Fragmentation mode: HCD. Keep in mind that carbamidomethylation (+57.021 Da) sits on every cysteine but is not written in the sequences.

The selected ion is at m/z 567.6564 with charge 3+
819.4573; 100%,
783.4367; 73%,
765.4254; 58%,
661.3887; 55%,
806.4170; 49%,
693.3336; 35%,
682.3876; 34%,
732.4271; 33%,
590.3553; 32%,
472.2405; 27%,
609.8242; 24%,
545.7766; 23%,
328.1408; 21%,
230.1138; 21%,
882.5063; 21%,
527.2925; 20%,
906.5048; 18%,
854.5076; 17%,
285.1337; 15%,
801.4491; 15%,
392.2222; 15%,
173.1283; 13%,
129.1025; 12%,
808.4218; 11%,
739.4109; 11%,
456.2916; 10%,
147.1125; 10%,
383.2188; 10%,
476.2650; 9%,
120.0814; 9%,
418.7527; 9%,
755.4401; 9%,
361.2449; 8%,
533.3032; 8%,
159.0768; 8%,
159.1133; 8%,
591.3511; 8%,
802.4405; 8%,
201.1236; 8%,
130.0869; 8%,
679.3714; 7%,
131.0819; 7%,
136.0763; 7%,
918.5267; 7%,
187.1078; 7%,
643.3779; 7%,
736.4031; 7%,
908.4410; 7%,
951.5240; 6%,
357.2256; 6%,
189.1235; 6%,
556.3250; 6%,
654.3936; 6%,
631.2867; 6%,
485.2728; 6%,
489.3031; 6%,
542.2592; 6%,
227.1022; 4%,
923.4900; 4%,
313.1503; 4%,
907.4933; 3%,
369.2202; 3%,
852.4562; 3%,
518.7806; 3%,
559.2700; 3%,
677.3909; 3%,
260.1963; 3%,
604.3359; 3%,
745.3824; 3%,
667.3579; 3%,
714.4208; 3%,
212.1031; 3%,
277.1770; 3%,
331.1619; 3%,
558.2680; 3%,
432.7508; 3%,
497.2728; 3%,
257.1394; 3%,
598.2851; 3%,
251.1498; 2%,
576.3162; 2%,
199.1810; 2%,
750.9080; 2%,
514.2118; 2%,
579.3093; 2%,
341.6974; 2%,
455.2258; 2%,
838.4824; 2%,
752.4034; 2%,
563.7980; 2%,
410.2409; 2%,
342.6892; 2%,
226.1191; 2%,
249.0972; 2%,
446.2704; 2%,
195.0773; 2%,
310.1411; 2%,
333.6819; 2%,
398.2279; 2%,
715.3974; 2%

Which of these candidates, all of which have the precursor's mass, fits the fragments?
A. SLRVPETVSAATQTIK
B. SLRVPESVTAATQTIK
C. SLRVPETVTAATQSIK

Result: A, SLRVPETVSAATQTIK.

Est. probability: 99%
Marked peaks: 129.10 is y1-H2O; 130.09 is y1-NH3; 131.08 is internal SA-CO; 147.11 is y1; 159.08 is internal SA; 159.11 is internal VS-CO; 173.13 is a2; 187.11 is internal VS; 201.12 is b2; 212.10 is internal TQ-H2O; 227.10 is internal PE; 230.11 is internal TQ; 260.20 is y2; 277.18 is b5 2+; 313.15 is internal TQT-H2O; 331.16 is internal TQT; 341.70 is b6 2+; 357.23 is b3; 361.24 is y3; 383.22 is b7-H2O 2+; 392.22 is b7 2+; 432.75 is b8-H2O 2+; 456.29 is b4; 476.27 is b9-H2O 2+; 485.27 is b9 2+; 489.30 is y4; 590.36 is y5; 643.38 is y6-H2O; 654.39 is a6; 661.39 is y6; 682.39 is b6; 714.42 is y7-H2O; 715.40 is y7-NH3; 732.43 is y7; 755.44 is a7; 765.43 is b7-H2O; 783.44 is b7; 801.45 is y8-H2O; 819.46 is y8; 854.51 is a8; 882.51 is b8; 918.53 is y9; 951.52 is b9-H2O